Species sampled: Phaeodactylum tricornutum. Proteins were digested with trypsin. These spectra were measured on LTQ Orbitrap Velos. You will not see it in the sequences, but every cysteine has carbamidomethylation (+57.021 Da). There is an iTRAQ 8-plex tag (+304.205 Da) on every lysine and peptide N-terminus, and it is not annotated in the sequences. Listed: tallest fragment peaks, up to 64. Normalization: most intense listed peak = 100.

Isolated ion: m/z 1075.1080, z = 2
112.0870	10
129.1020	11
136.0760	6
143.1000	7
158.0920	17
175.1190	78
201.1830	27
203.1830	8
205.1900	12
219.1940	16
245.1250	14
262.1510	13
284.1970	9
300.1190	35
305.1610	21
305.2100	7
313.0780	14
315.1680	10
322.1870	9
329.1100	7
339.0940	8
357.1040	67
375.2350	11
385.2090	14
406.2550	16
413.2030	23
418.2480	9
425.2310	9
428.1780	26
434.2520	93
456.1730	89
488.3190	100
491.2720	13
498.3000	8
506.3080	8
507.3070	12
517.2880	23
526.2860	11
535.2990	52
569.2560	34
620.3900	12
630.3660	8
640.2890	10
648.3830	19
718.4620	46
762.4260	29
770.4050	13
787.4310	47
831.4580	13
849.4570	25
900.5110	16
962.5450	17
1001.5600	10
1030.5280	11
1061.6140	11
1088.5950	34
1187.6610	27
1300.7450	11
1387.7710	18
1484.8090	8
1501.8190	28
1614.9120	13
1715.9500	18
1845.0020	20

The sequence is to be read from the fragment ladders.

The 2+ precursor ion, m/z 1075.1080, has neutral mass 2148.201 Da.

y series from the C-terminal end, starting value H2O + H+ (19.018):
y1 175.1190: +156.1012 = R
y2 262.1510: +87.0320 = S
y3 375.2350: +113.0840 = L/I
y4 488.3190: +113.0840 = L/I
y? 787.4310: +299.1120 = a gap that this step does not resolve
y? 900.5110: +113.0800 = L/I
y? 1001.5600: +101.0490 = T
y? 1088.5950: +87.0350 = S
y? 1187.6610: +99.0660 = V
y? 1300.7450: +113.0840 = L/I
y? 1387.7710: +87.0260 = S
y? 1501.8190: +114.0480 = N
y? 1614.9120: +113.0930 = L/I
y? 1715.9500: +101.0380 = T
The whole peptide (MH+) lies 433.26 above the last y ion, matching E with the terminal +304.21

The b ions, taken from the N-terminus, build up from a proton (1.007):
b1 434.2520: +433.2447 = E with the terminal +304.21
b2 535.2990: +101.0470 = T
b3 648.3830: +113.0840 = L/I
b4 762.4260: +114.0430 = N
b5 849.4570: +87.0310 = S
b6 962.5450: +113.0880 = L/I
b7 1061.6140: +99.0690 = V

Partial sequence: ETLNSLVSTL[299.1120 Da]LLSR. Each L may be isoleucine.

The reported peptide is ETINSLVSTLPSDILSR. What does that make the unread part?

299.1120 = PSD (calculated 299.112)
Whole peptide: calculated 2148.194 Da, measured 2148.201.

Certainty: confident, 99%
Peaks accounted for: [(175.1190, "y1"), (262.1510, "y2"), (375.2350, "y3"), (488.3190, "y4"), (787.4310, "y7"), (900.5110, "y8"), (1001.5600, "y9"), (1088.5950, "y10"), (1187.6610, "y11"), (1300.7450, "y12"), (1387.7710, "y13"), (1501.8190, "y14"), (1614.9120, "y15"), (1715.9500, "y16"), (434.2520, "b1"), (535.2990, "b2"), (648.3830, "b3"), (762.4260, "b4"), (849.4570, "b5"), (962.5450, "b6"), (1061.6140, "b7"), (158.0920, "y1-17"), (245.1250, "y2-17"), (770.4050, "y7-17"), (1484.8090, "y14-17"), (517.2880, "b2-18"), (831.4580, "b5-18"), (406.2550, "a1"), (507.3070, "a2"), (620.3900, "a3"), (300.1190, "PSD internal"), (315.1680, "INS internal"), (413.2030, "LPSD internal"), (526.2860, "PSDIL internal"), (112.0870, "immonium R-17"), (305.2100, "tag ion")]